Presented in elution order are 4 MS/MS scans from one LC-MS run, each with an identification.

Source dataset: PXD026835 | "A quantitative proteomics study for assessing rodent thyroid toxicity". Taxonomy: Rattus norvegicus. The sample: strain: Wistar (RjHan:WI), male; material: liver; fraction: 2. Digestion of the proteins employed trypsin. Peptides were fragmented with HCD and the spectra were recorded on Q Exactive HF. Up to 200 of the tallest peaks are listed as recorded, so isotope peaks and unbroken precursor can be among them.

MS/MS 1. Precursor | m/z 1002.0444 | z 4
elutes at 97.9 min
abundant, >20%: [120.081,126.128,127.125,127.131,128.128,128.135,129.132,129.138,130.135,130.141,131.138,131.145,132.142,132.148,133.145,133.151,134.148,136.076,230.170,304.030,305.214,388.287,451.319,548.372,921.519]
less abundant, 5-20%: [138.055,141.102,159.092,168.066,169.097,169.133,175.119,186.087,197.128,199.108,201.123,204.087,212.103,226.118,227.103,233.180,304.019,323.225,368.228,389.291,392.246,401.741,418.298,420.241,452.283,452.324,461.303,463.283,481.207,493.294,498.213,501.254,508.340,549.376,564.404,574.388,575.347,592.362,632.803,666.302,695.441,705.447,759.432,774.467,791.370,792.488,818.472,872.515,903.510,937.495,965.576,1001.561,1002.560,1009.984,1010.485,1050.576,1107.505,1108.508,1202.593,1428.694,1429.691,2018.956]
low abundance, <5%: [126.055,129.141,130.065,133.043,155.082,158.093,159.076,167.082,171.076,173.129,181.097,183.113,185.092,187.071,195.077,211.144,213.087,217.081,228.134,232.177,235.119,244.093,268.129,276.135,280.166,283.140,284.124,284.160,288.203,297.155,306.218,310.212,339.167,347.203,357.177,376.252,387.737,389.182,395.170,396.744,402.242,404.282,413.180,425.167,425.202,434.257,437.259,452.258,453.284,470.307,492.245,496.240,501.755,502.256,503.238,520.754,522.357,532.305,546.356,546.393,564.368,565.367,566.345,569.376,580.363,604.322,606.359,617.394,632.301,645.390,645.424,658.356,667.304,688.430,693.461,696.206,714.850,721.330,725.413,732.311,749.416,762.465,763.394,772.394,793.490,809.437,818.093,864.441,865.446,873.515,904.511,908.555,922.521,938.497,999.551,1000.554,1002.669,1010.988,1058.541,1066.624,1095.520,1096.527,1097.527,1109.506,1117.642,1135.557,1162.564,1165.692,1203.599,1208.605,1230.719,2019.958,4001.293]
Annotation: 175.119 y1 +R; 498.213 y3 +YC(cam); 666.302 y5 +PA; 392.246 b1 +(tmtpro)-S; 493.294 b2 +T; 592.362 b3 +V; 705.447 b4 +L; 921.519 b6 +SE; 1117.642 b8 +PV; 1230.719 b9 +L; 158.093 y1-NH3; 1058.541 y9-CH4SO; 1202.593 y11-CH4SO; 1428.694 y13-CH4SO; 2018.956 y19-CH4SO; 774.467 b5-H2O; 903.510 b6-H2O; 564.368 a3; 284.124 int. PEG; 284.160 int. SPV; 310.212 int. PVL; 357.177 int. PSTA; 617.394 int. K(tmtpro)PS; 693.461 int. FLK(tmtpro); 1002.669 int. PVLFLK(tmtpro); 120.081 imm. F; 133.043 imm. C(cam); 136.076 imm. Y; 305.214 tag ion; 126.128 reporter ion; 127.125 reporter ion; 127.131 reporter ion; 128.128 reporter ion; 128.135 reporter ion; 129.132 reporter ion; 129.138 reporter ion; 129.141 reporter ion; 130.135 reporter ion; 130.141 reporter ion; 131.138 reporter ion; 131.145 reporter ion; 132.142 reporter ion; 132.148 reporter ion; 133.145 reporter ion; 133.151 reporter ion; 134.148 reporter ion; 306.218 tag ion isotope; 667.304 y5 isotope; 904.511 b6-H2O isotope; 922.521 b6 isotope; 1203.599 y11-CH4SO isotope; 1429.691 y13-CH4SO isotope; 2019.958 y19-CH4SO isotope
ID: (tmtpro)-STVLSEPVLFLK(tmtpro)PSTAYAPEGSPVLM(ox)PAYC(cam)R
Chance of being right: 90%
Could also be: none found
Share of listed intensity explained: 60%
Order taken from the database: S5-E6, P7-V8, F10-M26, P27-A28, Y29-C30

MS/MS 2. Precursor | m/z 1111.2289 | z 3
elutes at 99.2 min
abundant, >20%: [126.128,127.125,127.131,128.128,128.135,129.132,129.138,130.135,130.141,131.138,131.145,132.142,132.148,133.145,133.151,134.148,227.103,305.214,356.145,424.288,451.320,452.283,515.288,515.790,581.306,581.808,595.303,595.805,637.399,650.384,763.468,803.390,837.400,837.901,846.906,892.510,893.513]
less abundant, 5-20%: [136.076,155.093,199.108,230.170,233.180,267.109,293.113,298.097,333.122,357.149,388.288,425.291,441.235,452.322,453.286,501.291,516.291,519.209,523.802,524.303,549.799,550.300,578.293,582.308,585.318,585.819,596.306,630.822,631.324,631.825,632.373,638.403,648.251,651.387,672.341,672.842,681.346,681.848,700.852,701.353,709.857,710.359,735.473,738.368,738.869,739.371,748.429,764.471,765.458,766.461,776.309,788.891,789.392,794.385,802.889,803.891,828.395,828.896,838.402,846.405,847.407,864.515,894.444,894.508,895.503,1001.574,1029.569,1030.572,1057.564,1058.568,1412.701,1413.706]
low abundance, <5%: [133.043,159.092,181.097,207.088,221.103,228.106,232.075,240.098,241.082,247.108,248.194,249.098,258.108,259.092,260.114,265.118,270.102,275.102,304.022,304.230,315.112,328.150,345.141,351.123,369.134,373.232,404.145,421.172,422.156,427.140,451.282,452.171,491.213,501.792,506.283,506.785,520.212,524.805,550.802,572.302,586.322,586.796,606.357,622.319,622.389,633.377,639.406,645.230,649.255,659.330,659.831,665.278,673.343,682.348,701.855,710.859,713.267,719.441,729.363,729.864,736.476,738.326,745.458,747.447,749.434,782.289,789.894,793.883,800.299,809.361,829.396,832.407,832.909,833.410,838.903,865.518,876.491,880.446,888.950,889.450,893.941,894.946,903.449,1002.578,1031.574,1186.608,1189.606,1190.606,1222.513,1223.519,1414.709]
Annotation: 451.320 y1 +K(tmtpro); 637.399 y2 +W; 765.458 y3 +Q; 1057.564 y5 +YE; 1186.608 y6 +E; 1412.701 y8 +PE; 452.283 b1 +(tmtpro)-F; 650.384 b3 +PT; 763.468 b4 +L; 892.510 b5 +E; 1029.569 b6 +H; 515.288 b6^2; 1189.606 b7 +C(cam); 595.303 b7^2; 630.822 b8^2 +A; 681.346 b9^2 +T; 709.857 b10^2 +G; 738.368 b11^2 +G; 802.889 b12^2 +E; 846.405 b13^2 +S; 747.447 y3-H2O; 748.429 y3-NH3; 876.491 y4-H2O; 632.373 b3-H2O; 745.458 b4-H2O; 506.283 b6-H2O^2; 672.341 b9-H2O^2; 700.852 b10-H2O^2; 729.363 b11-H2O^2; 793.883 b12-H2O^2; 837.400 b13-H2O^2; 893.941 b14-H2O^2; 424.288 a1; 622.389 a3; 735.473 a4; 864.515 a5; 1001.574 a6; 181.097 int. PT-H2O; 199.108 int. PT; 227.103 int. PE; 232.075 int. C(cam)A; 240.098 int. EQ-H2O; 241.082 int. EE-H2O; 249.098 int. EH-H2O; 258.108 int. EQ; 259.092 int. EE; 265.118 int. EY-CO; 267.109 int. EH; 270.102 int. HC(cam)-CO; 275.102 int. EY-H2O; 293.113 int. EY; 298.097 int. HC(cam); 315.112 int. C(cam)AT-H2O; 333.122 int. C(cam)AT; 345.141 int. TGGE; 356.145 int. PEE; 369.134 int. HC(cam)A; 404.145 int. EEY-H2O; 421.172 int. YEQ; 422.156 int. EEY; 427.140 int. EHC(cam); 441.235 int. PTLE; 519.209 int. PEEY; 578.293 int. PTLEH; 648.251 int. PEEYE; 738.326 int. PTLEHC(cam); 776.309 int. PEEYEQ; 133.043 imm. C(cam); 136.076 imm. Y; 159.092 imm. W; 305.214 tag ion; 126.128 reporter ion; 127.125 reporter ion; 127.131 reporter ion; 128.128 reporter ion; 128.135 reporter ion; 129.132 reporter ion; 129.138 reporter ion; 130.135 reporter ion; 130.141 reporter ion; 131.138 reporter ion; 131.145 reporter ion; 132.142 reporter ion; 132.148 reporter ion; 133.145 reporter ion; 133.151 reporter ion; 134.148 reporter ion; 228.106 int. PE isotope; 357.149 int. PEE isotope; 425.291 a1 isotope; 452.322 y1 isotope; 453.286 b1 isotope; 506.785 b6-H2O^2 isotope; 515.790 b6^2 isotope; 516.291 b6^2 2nd isotope; 520.212 int. PEEY isotope; 595.805 b7^2 isotope; 596.306 b7^2 2nd isotope; 631.324 b8^2 isotope; 631.825 b8^2 2nd isotope; 633.377 b3-H2O isotope; 638.403 y2 isotope; 639.406 y2 2nd isotope; 649.255 int. PEEYE isotope; 651.387 b3 isotope; 672.842 b9-H2O^2 isotope; 673.343 b9-H2O^2 2nd isotope; 681.848 b9^2 isotope; 682.348 b9^2 2nd isotope; 701.353 b10-H2O^2 isotope; 701.855 b10-H2O^2 2nd isotope; 710.359 b10^2 isotope; 710.859 b10^2 2nd isotope; 729.864 b11-H2O^2 isotope; 736.476 a4 isotope; 738.869 b11^2 isotope; 739.371 b11^2 2nd isotope; 749.434 y3-NH3 isotope; 764.471 b4 isotope; 766.461 y3 isotope; 794.385 b12-H2O^2 isotope; 803.390 b12^2 isotope; 803.891 b12^2 2nd isotope; 837.901 b13-H2O^2 isotope; 838.402 b13-H2O^2 2nd isotope; 838.903 b13-H2O^2 3rd isotope; 846.906 b13^2 isotope; 847.407 b13^2 2nd isotope; 865.518 a5 isotope; 893.513 b5 isotope; 894.444 b14-H2O^2 isotope; 894.946 b14-H2O^2 2nd isotope; 1002.578 a6 isotope; 1030.572 b6 isotope; 1031.574 b6 2nd isotope; 1058.568 y5 isotope; 1190.606 b7 isotope; 1413.706 y8 isotope; 1414.709 y8 2nd isotope
ID: (tmtpro)-FPTLEHC(cam)ATGGESLLPEEYEQWK(tmtpro) selected as M+2
Chance of being right: 99%
Could also be: none found
Share of listed intensity explained: 86%
Order taken from the database: P2-T3, P16-E17, Y19-E20

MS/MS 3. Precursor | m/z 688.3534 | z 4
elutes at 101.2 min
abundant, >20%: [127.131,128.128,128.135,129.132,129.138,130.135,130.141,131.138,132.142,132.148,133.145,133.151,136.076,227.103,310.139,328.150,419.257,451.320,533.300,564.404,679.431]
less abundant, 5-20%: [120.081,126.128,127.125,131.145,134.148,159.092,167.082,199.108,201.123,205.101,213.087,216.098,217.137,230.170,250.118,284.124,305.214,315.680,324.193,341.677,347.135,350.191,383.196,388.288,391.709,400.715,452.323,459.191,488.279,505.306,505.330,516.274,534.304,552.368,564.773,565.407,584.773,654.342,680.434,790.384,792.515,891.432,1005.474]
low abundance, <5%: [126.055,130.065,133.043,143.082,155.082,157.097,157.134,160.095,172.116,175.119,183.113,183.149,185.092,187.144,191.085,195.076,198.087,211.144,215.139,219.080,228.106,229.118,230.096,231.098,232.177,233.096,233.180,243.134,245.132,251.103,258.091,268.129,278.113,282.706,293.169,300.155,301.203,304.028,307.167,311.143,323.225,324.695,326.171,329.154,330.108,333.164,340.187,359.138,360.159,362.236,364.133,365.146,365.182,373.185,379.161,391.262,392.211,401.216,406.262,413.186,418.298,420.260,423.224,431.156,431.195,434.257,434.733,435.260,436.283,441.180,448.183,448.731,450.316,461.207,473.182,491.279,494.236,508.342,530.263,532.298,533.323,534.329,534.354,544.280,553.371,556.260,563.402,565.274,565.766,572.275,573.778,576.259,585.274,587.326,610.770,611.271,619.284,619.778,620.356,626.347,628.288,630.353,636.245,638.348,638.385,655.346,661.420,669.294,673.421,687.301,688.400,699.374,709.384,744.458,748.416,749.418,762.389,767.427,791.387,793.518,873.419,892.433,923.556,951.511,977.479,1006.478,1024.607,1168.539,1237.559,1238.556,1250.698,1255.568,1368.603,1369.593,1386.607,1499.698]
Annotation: 451.320 y1 +K(tmtpro); 564.404 y2 +L; 282.706 y2^2; 679.431 y3 +D; 792.515 y4 +I; 923.556 y5 +M; 1024.607 y6 +T; 1250.698 y8 +PE; 419.257 b1 +(tmtpro)-N; 533.300 b2 +N; 630.353 b3 +P; 790.384 b4 +C(cam); 891.432 b5 +T; 1005.474 b6 +N; 1168.539 b7 +Y; 1255.568 b8 +S; 1386.607 b9 +M; 1499.698 b10 +L; 661.420 y3-H2O; 516.274 b2-NH3; 873.419 b5-H2O; 1237.559 b8-H2O; 1368.603 b9-H2O; 391.262 a1; 505.306 a2; 762.389 a4; 977.479 a6; 183.149 int. LP-CO; 191.085 int. SM-CO; 198.087 int. TN-H2O; 199.108 int. PE-CO; 201.123 int. ID-CO; 205.101 int. TM-CO; 211.144 int. LP; 213.087 int. ET-H2O; 216.098 int. TN; 217.137 int. ML-CO; 219.080 int. SM; 227.103 int. PE; 229.118 int. ID; 230.096 int. PC(cam)-CO; 231.098 int. ET; 233.096 int. TM; 245.132 int. ML; 250.118 int. NY-CO; 251.103 int. YS; 258.091 int. PC(cam); 278.113 int. NY; 310.139 int. PET-H2O; 328.150 int. PET; 340.187 int. LPE; 347.135 int. NYS-H2O; 359.138 int. PC(cam)T; 360.159 int. MID; 365.146 int. NYS; 379.161 int. TNY; 459.191 int. PETM; 461.207 int. TMID; 473.182 int. NPC(cam)T; 572.275 int. PETMI; 636.245 int. PC(cam)TNY; 687.301 int. PETMID; 133.043 imm. C(cam); 136.076 imm. Y; 305.214 tag ion; 126.128 reporter ion; 127.125 reporter ion; 127.131 reporter ion; 128.128 reporter ion; 128.135 reporter ion; 129.132 reporter ion; 129.138 reporter ion; 130.135 reporter ion; 130.141 reporter ion; 131.138 reporter ion; 131.145 reporter ion; 132.142 reporter ion; 132.148 reporter ion; 133.145 reporter ion; 133.151 reporter ion; 134.148 reporter ion; 228.106 int. PE isotope; 311.143 int. PET-H2O isotope; 329.154 int. PET isotope; 420.260 b1 isotope; 452.323 y1 isotope; 534.304 b2 isotope; 565.407 y2 isotope; 680.434 y3 isotope; 791.387 b4 isotope; 793.518 y4 isotope; 892.433 b5 isotope; 1006.478 b6 isotope; 1238.556 b8-H2O isotope
ID: (tmtpro)-NNPC(cam)TNYSMLPETMIDLK(tmtpro) selected as M+1
Chance of being right: 99%
Could also be: none found
Share of listed intensity explained: 75%
Order taken from the database: P11-E12

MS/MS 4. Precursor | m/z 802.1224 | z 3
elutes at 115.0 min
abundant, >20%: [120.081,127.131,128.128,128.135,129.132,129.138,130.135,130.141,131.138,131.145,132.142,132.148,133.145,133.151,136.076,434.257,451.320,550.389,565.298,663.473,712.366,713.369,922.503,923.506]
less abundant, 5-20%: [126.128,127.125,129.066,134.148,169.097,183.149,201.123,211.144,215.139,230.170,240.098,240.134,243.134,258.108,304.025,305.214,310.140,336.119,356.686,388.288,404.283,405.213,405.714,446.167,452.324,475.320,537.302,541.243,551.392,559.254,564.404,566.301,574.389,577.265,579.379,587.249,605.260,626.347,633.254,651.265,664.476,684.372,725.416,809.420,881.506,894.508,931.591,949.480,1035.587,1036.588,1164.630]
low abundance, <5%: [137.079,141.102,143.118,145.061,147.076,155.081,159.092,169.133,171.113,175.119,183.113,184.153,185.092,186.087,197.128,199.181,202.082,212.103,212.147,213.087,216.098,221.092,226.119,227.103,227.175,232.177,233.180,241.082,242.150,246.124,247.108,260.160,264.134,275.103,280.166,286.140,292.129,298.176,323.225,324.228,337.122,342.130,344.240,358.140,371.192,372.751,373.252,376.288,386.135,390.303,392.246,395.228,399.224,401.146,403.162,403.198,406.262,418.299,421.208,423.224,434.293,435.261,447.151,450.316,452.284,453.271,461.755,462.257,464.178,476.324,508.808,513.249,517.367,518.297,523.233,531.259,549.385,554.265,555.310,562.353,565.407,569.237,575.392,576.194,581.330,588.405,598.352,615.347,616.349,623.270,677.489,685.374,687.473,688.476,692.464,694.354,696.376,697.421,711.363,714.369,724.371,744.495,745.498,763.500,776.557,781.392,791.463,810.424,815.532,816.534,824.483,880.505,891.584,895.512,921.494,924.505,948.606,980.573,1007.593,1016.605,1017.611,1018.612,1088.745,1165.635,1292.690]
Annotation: 451.320 y1 +K(tmtpro); 550.389 y2 +V; 663.473 y3 +L; 776.557 y4 +I; 891.584 y5 +D; 948.606 y6 +G; 434.257 b1 +(tmtpro)-E; 565.298 b2 +M; 712.366 b3 +F; 809.420 b4 +P; 922.503 b5 +I; 1035.587 b6 +I; 1164.630 b7 +E; 1292.690 b8 +Q; 434.293 y1-NH3; 694.354 b3-H2O; 406.262 a1; 537.302 a2; 684.372 a3; 894.508 a5; 1007.593 a6; 183.149 int. PI-CO; 199.181 int. II-CO; 211.144 int. PI; 215.139 int. IE-CO; 221.092 int. YG; 227.175 int. II; 240.098 int. EQ-H2O; 243.134 int. IE; 258.108 int. EQ; 264.134 int. QY-CO; 286.140 int. GDI; 292.129 int. QY; 324.228 int. PII; 336.119 int. YGD; 371.192 int. IEQ; 399.224 int. GDIL; 453.271 int. PIIE; 464.178 int. QYGD; 581.330 int. PIIEQ; 120.081 imm. F; 136.076 imm. Y; 305.214 tag ion; 126.128 reporter ion; 127.125 reporter ion; 127.131 reporter ion; 128.128 reporter ion; 128.135 reporter ion; 129.132 reporter ion; 129.138 reporter ion; 130.135 reporter ion; 130.141 reporter ion; 131.138 reporter ion; 131.145 reporter ion; 132.142 reporter ion; 132.148 reporter ion; 133.145 reporter ion; 133.151 reporter ion; 134.148 reporter ion; 137.079 imm. Y isotope; 184.153 int. PI-CO isotope; 212.147 int. PI isotope; 337.122 int. YGD isotope; 435.261 b1 isotope; 452.324 y1 isotope; 551.392 y2 isotope; 566.301 b2 isotope; 664.476 y3 isotope; 685.374 a3 isotope; 713.369 b3 isotope; 714.369 b3 2nd isotope; 810.424 b4 isotope; 895.512 a5 isotope; 923.506 b5 isotope; 924.505 b5 2nd isotope; 1036.588 b6 isotope; 1165.635 b7 isotope
ID: (tmtpro)-EMFPIIEQYGDILVK(tmtpro) selected as M+1
Chance of being right: 99%
Could also be: none found
Share of listed intensity explained: 73%
Order taken from the database: none